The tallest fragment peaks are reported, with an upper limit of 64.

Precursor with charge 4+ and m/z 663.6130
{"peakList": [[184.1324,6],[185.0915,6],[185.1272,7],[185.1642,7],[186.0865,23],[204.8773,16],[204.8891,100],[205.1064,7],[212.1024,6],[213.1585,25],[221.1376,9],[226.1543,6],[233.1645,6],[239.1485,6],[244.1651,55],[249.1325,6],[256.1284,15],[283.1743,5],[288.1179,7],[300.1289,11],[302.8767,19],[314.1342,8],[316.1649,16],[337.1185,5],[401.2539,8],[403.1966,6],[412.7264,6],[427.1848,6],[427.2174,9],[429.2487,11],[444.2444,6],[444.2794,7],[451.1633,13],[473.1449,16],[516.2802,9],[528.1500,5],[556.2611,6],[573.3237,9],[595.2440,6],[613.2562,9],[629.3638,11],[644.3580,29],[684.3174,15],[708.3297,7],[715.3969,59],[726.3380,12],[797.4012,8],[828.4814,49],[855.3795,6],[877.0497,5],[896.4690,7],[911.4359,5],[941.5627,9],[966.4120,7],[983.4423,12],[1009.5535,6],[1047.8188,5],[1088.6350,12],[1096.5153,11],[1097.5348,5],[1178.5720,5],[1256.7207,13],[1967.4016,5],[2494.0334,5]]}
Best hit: NANPSELEQIVLSPAFILAAESLPK 99%
Modified residues: none
Formula: C120H195N29O38
Theoretical neutral mass: 2650.4218 Da
Mass error: +0.4 ppm
Intensity explained: 61%
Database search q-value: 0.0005
From protein: Collagen alpha-3(VI) chain (Col6a3, E9PWQ3)
Location: 976-1000
Species: Mus musculus
Annotated peaks: 244.1651 (y(2)), 444.2794 (y(4)), 573.3237 (y(5)), 644.3580 (y(6)), 715.3969 (y(7)), 828.4814 (y(8)), 941.5627 (y(9)), 1088.6350 (y(10)), 1256.7207 (y(12)), 186.0865 (b(2)), 300.1289 (b(3)), 613.2562 (b(6)), 726.3380 (b(7)), 855.3795 (b(8)), 983.4423 (b(9)), 1096.5153 (b(10)), 226.1543 (y(2)-H2O), 595.2440 (b(6)-H2O), 708.3297 (b(7)-H2O), 966.4120 (b(9)-NH3), 1178.5720 (b(11)-NH3), 185.0915 (internal PS), 185.1272 (internal LA), 185.1642 (internal IV-CO), 212.1024 (internal NP), 213.1585 (internal IV), 256.1284 (internal SPA), 288.1179 (internal AES), 314.1342 (internal PSE), 316.1649 (internal PAF), 403.1966 (internal SPAF), 427.2174 (internal PSEL), 429.2487 (internal PAFI), 556.2611 (internal PSELE), 684.3174 (internal PSELEQ)

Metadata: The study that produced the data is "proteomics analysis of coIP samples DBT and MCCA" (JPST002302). Sample source (organism): Mus musculus. Sample details: treatment: anti-MCCA antibody pull-down. Cleaved with trypsin. Spectra from Q Exactive, fragmentation method HCD.